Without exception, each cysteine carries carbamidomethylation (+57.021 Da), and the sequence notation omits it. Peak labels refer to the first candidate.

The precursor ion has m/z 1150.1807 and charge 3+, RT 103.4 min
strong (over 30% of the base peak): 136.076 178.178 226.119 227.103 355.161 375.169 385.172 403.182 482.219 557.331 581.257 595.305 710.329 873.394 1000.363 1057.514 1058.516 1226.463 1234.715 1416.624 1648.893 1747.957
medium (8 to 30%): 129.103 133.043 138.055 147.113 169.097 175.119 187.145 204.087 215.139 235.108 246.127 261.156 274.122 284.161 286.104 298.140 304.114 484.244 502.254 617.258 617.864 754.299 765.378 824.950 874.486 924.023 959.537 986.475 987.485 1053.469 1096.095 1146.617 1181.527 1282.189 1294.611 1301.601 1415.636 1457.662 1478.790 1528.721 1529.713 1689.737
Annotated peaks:
- 129.103: y1-18
- 133.043: imm(C(cam))
- 136.076: imm(Y)
- 147.113: y1
- 187.145: a2
- 215.139: b2
- 261.156: y2
- 375.169: b3
- 765.378: y6
- 1053.469: y8
- 1181.527: y9
- 1294.611: y10
- 1457.662: y11
- 1528.721: y12
- 1529.713: y12 M+1
Best match: TICYPEYAGSNTYEEAAAYIQCQFEDLNK [0.90]
Mods: only the fixed ones
Elemental formula: C151H218N36O53S2
Monoisotopic mass: 3447.4911 Da
Backbone bonds with an ion: 10 of 28
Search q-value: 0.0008
Order not shown by the fragments: T1-I2, Y4-A17, C22-Q23, F24-L27

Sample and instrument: For digestion, trypsin was used. The measurements used Orbitrap Fusion Lumos as the mass spectrometer and HCD for fragmentation.